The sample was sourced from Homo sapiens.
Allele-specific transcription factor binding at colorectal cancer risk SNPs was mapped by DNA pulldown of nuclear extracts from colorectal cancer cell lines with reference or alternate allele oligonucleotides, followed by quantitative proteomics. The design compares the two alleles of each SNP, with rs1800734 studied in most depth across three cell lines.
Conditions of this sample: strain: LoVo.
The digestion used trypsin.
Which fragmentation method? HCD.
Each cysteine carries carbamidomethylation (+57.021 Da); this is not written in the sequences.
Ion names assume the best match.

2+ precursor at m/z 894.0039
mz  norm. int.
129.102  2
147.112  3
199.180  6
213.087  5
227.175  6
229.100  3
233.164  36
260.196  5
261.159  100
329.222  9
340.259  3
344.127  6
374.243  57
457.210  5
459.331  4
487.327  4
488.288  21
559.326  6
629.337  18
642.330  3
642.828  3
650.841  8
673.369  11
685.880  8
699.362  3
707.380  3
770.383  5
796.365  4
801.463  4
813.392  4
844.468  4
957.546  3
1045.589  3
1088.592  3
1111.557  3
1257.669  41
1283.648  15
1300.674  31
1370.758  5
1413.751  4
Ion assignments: 147.112 [y1+ +K] | 260.196 [y2+ +L] | 488.288 [y4+ +PM] | 559.326 [y5+ +A] | 673.369 [y6+ +N] | 844.468 [y7+ +K(carb)] | 957.546 [y8+ +L] | 1088.592 [y9+ +M] | 1300.674 [y11+ +PD] | 650.841 [y11++] | 1413.751 [y12+ +L] | 707.380 [y12++] | 261.159 [b2+ +FL] | 374.243 [b3+ +I] | 487.327 [b4+ +L] | 129.102 [y1-H2O+] | 1283.648 [y11-NH3+] | 642.330 [y11-NH3++] | 233.164 [a2+] | 459.331 [a4+] | 199.180 [int. LI-CO] | 213.087 [int. PD] | 227.175 [int. LI] | 229.100 [int. PM] | 340.259 [int. LIL] | 344.127 [int. PDM] | 457.210 [int. LPDM] | 642.828 [y11-NH3++ 13C]
Interpretation: FLILPDMLK(carb)NAPMLK (confident, 99%)
Modified residues: carbamylation on K9
Molecular formula: C83H139N19O20S2
Theoretical neutral mass: 1785.9885 Da
Precursor error: +2.6 ppm
Bonds covered: 11 of 14
Source protein: Small nuclear ribonucleoprotein Sm D3 (SNRPD3, P62318)
Location: 70-84
Residues the ladder does not order: F1-L2, P5-D6, P12-M13